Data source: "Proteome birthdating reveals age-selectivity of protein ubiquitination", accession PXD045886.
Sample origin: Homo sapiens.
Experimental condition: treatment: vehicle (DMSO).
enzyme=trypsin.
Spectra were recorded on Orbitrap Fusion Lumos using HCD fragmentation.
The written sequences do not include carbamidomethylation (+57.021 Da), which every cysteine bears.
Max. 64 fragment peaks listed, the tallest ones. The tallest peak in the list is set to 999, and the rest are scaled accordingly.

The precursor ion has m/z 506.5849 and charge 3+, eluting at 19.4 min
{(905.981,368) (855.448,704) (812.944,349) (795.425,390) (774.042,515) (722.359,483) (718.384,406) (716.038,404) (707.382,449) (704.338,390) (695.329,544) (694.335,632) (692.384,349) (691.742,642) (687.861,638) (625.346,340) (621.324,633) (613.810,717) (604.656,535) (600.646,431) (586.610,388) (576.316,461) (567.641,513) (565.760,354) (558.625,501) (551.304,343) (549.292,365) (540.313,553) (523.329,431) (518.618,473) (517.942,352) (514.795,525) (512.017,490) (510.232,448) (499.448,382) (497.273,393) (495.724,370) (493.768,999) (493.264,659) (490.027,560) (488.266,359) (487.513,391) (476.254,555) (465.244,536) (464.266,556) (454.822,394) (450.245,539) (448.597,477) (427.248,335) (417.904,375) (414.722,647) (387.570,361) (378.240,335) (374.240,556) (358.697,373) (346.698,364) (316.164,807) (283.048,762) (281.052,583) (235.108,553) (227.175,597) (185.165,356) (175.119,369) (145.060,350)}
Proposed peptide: GSFEEIYK[GG]FQR
How sure: 99%
Elemental formula: C69H100N18O21
Precursor error: +1.2 ppm
Cleavages seen: 7 of 10
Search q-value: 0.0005
Precursor neutral mass: 1516.733 Da
Order taken from the database: G1-S2, E5-I6, F9-Q10
Annotation: y1 = 175.119; y3 = 450.245; y4 = 692.384; y4(2+) = 346.698; y5 = 855.448; y7(2+) = 549.292; y8(2+) = 613.810; b2 = 145.060; y6-NH3(2+) = 476.254; y10-NH3(2+) = 722.359